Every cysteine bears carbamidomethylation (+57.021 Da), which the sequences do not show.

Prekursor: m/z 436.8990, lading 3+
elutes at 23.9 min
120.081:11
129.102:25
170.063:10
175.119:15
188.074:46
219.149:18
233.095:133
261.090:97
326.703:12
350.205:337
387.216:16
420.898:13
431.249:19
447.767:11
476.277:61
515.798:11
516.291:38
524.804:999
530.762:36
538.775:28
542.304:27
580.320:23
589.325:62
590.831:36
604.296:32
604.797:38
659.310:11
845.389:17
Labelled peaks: 175.119: y1, 233.095: a2, 261.090: b2, 326.703: y5^2, 350.205: y9^3, 447.767: y7^2, 476.277: y8^2, 515.798: y9-18^2, 516.291: y9-17^2, 524.804: y9^2, 580.320: y10-18^2, 589.325: y10^2
First choice: MEPGLEHALRR (99%)
Modified residues: none; Elemental formula: C55H93N19O16S; Monoisotopic mass: 1307.6768 Da; Cleavages seen: 6 of 10; Residues the ladder does not order: L5-E6, H7-R10

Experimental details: Sample conditions: run type: standard. The method of fragmentation was HCD. These are synthetic peptides, not a digest.